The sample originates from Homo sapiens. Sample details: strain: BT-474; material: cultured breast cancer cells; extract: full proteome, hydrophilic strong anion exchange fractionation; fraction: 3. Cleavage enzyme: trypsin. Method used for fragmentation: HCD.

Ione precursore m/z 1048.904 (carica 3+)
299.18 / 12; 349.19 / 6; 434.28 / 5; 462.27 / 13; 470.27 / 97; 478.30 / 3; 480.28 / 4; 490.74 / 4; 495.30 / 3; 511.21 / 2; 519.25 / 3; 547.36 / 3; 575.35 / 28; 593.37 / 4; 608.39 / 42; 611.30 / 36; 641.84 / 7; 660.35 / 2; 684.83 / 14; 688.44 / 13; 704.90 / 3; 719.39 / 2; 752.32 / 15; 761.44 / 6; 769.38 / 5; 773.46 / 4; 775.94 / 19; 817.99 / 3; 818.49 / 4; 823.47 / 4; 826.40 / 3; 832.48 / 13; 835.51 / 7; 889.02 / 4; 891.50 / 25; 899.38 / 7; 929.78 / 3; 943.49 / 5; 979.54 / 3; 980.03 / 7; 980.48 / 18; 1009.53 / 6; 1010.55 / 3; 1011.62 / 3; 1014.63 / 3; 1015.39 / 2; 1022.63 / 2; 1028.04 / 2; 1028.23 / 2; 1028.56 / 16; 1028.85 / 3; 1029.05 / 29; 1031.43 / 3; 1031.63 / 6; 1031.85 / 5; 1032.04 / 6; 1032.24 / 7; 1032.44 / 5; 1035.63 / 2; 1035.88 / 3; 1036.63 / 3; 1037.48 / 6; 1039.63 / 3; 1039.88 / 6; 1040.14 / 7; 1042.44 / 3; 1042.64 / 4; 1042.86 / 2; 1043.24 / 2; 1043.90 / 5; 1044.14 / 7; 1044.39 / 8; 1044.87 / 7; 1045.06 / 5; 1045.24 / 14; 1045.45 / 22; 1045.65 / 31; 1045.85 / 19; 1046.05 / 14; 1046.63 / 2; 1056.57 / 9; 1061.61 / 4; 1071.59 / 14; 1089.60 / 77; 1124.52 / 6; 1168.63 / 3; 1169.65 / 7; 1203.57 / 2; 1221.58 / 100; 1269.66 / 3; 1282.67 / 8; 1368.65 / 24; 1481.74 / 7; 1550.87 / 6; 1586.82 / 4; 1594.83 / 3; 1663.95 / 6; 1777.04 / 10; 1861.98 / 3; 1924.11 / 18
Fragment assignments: {"y4+": 470.27, "y7+": 769.38, "y8+": 826.40, "y10+": 980.48, "y10++": 490.74, "y11++": 519.25, "y13+": 1221.58, "y13++": 611.30, "y14+": 1368.65, "y14++": 684.83, "y15+": 1481.74, "y16+": 1594.83, "y19+": 1861.98, "b2+": 299.18, "b4+": 495.30, "b5+": 608.39, "b8+": 891.50, "b10+": 1089.60, "b14++": 719.39, "b15+": 1550.87, "b15++": 775.94, "b16+": 1663.95, "b16++": 832.48, "b17+": 1777.04, "b17++": 889.02, "b18+": 1924.11, "y13-H2O+": 1203.57, "b10-H2O+": 1071.59, "b16-H2O++": 823.47, "a10+": 1061.61, "internal PPPG": 349.19, "internal PPPGL": 462.27, "internal PPGLL": 478.30, "internal PGGPSD": 511.21, "internal PPPGLL": 575.35}
Likeliest peptide: (carb)-VRPVLPGEPTPPPGLLLFPSGPGGPSDPPTR - firm, 99%
Chemical formula: C144H226N38O41 | Theoretical neutral mass: 3143.6768 Da | Cleavages seen: 16 of 30 | Species: Homo sapiens | Residues whose order the peaks leave open: V1-R2, P3-V4, P6-E8, P9-T10, P13-G14, P19-S20, P22-G23, P25-D27, P28-R31